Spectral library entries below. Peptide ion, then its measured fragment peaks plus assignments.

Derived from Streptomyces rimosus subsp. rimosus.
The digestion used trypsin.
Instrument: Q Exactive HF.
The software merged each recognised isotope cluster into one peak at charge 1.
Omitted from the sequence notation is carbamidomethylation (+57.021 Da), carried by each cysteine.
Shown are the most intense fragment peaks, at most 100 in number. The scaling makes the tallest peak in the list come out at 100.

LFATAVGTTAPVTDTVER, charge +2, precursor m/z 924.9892
129.103 2
143.117 1 int AV-CO
155.081 1 int AT-H2O
159.092 2
171.114 3 int AV
173.093 4 int AT
175.120 9 y1
185.128 2
185.166 2
201.123 2 int VT
213.160 3
226.120 6 int ATA-H2O
227.103 2
232.141 3
233.166 10 a2
244.130 4 int ATA
254.147 3
261.161 15 b2
268.166 3 int APV
272.165 3
287.176 2
300.155 4
302.152 6 int FAT-H2O
315.206 3
320.161 4 int FAT
325.186 4
332.198 7 b3
343.198 6 int ATAV
357.214 3
371.193 6 int TTAP
373.189 9
388.223 2
391.199 5 int FATA
400.221 2
415.234 10 b4-H2O
433.247 5 b4
438.274 3
440.215 3
442.278 9
456.285 4
459.261 4
470.263 4
472.257 4
476.292 4 a5
486.273 12 b5-H2O
490.268 5
504.280 21 b5
509.315 2
511.251 4
513.308 5
529.266 3
531.254 2
558.332 2
582.290 3
585.346 4 b6-H2O
597.353 1
600.302 4
603.357 3 b6
610.320 3
624.342 2
628.332 3
642.356 5
681.361 3
695.378 2
699.371 8
713.384 4
720.354 3 y6
721.375 2
741.419 2
812.454 2
826.469 2
872.448 2
899.452 2 y8-NH3
907.439 3
915.971 2
916.477 52 y8
932.425 2
933.424 3
987.513 24 y9
1011.484 2
1029.493 4
1044.510 4
1088.563 25 y10
1129.596 1
1134.483 10
1157.569 4
1189.611 19 y11
1202.606 3
1228.617 12 y12-H2O
1234.558 3
1246.631 100 y12
1327.704 2 b14-H2O
1328.694 2
1335.608 7
1345.702 38 b14
1398.717 1 y14-H2O
1416.735 15 y14
1517.784 6 y15
1588.815 2 y16
1617.747 10
ID confidence: high